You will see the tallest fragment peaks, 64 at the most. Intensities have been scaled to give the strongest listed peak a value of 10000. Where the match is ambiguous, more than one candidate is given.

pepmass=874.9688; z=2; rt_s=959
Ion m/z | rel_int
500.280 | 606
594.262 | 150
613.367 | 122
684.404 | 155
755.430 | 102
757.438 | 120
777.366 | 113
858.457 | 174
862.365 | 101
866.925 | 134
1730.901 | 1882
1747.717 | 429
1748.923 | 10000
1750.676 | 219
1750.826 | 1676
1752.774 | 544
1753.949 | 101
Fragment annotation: 500.28 [y(4)]; 594.26 [b(5)]; 613.37 [y(5)]; 684.40 [y(6)]; 755.43 [y(7)]; 1748.92 [precursor]
Putative peptide: QVNDHVSTIAAIPEVR (90%)
Calculated monoisotopic mass: 1747.9217 Da; Error: +0.8 ppm; Intensity explained: 67%; Cleavages seen: 5 of 15; Protein match: Cytidylate kinase (cmk, B2UPF4); Position in protein: 92-107; Measured neutral mass: 1747.923 Da; Residues the ladder does not order: Q1-H5, V6-I9, P13-R16

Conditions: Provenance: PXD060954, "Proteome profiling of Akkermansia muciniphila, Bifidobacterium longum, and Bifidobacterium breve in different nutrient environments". Organism(s): Akkermansia muciniphila ATCC BAA-835. The study asks how glycans shape growth and protein expression of Akkermansia muciniphila, Bifidobacterium breve and Bifidobacterium longum in monoculture and pairwise co-culture. Cultures were grown anaerobically for 24 h in BHI base medium alone or with glucose + N-acetylglucosamine, mucin or arabinoxylan, with three biological replicates each, and analysed by label-free proteomics. Digestion enzyme: trypsin. What were the spectra measured on? timsTOF Pro.